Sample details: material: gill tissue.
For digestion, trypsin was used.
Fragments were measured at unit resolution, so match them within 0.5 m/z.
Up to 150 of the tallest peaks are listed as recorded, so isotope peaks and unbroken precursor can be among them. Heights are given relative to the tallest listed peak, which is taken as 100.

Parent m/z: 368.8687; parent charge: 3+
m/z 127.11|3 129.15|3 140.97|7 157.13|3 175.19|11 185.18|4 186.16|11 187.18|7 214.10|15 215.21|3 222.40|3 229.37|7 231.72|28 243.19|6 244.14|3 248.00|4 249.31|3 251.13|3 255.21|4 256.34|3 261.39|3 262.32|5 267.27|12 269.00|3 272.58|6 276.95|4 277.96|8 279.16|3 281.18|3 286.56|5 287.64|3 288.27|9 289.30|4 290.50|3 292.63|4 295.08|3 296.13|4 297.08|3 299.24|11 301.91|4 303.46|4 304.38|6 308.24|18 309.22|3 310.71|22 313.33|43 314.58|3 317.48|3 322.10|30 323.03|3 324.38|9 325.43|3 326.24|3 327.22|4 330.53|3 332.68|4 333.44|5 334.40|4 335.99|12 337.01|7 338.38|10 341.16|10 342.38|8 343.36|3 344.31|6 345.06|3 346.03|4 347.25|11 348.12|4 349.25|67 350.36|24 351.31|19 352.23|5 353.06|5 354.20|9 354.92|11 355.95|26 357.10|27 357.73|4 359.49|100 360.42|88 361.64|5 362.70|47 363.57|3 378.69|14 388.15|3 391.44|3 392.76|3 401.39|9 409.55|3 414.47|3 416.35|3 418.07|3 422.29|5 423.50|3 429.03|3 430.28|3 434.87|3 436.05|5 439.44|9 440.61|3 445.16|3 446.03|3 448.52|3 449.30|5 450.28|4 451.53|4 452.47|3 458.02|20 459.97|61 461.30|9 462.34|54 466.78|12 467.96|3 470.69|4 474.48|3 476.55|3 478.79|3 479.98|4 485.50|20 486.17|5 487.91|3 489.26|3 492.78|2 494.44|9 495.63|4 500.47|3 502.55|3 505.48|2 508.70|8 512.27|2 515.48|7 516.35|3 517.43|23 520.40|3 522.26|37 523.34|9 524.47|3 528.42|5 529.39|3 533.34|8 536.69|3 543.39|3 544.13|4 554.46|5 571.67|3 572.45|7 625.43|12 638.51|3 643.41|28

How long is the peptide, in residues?
11 amino acid residues.

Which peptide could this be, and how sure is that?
{"GDKLASAISDK": "high, 99%"}

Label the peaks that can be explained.
y3 349.25
y4 462.34
b7-H2O^2+ 313.33
b7 643.41
y6^2+ 310.71
b5 485.50
b8^2+ 378.69
y9^2+ 466.78
y5^2+ 267.27

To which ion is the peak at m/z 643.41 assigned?
The peak at m/z 643.41 is b7: the first 7 residues (GDKLASA), charge 1+.

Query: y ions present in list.
y3, y4, y5, y6 and y9.

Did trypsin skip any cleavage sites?
1, on the C-terminal side of K3.